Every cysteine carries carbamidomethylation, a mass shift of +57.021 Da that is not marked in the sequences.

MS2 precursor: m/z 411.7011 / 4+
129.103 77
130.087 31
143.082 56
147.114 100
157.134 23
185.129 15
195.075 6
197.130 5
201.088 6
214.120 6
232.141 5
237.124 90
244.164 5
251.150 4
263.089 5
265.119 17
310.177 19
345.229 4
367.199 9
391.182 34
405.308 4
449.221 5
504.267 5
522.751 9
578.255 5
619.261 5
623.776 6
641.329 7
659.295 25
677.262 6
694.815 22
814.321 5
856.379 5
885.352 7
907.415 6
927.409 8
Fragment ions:
mz,ion
263.089,y2 +DE
391.182,y3 +K
504.267,y4 +I
641.329,y5 +H
907.415,y7 +HE
522.751,y8++ +H
623.776,y10++ +SD
659.295,y11++ +A
694.815,y12++ +A
185.129,b2 +IA
157.134,a2
214.120,AAA internal
Rank 1: IAAAASDHHEHIKDE (99%)
Mods: none | Elemental formula: C69H106N22O25 | Mass error: +3.2 ppm | Explained intensity: 25% | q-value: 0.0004 | Protein match: Universal stress protein PHOS34 (PHOS34, Q8L4N1) | Residues: 246-260 | Measured neutral mass: 1642.775 Da | Order not shown by the fragments: I1-A2, S6-D7, H9-E10, D14-E15

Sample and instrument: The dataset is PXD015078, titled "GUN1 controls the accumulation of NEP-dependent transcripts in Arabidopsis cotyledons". This one is from Arabidopsis thaliana. enzyme=trypsin. The experiment used Q Exactive as its mass spectrometer.